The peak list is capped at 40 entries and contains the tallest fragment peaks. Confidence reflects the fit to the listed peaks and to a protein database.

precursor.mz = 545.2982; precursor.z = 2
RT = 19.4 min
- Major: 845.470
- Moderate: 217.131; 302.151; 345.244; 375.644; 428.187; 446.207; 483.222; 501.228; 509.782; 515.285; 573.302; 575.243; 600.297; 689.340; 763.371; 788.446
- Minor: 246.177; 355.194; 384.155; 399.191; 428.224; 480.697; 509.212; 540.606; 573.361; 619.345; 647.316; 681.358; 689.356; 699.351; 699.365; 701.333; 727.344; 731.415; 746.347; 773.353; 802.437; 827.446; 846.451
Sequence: [Delta:H(2)C(2)]-AFGGGTEVVVK [75%]
Measured neutral mass: 1088.582 Da
Assigned peaks:
217.13 a2
246.18 y2
302.15 b3
345.24 y3
573.36 y5
727.34 b8-18
788.45 y8
827.45 y9-18
845.47 y9

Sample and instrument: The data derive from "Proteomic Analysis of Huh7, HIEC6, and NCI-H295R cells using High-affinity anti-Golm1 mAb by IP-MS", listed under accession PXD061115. Sample organism: Homo sapiens. Conditions of this sample: strain: HIEC-6; treatment: control IgG pull-down; extract: immunoprecipitation. Proteolysis was carried out with trypsin. Instrument = Bruker Daltonics timsTOF series.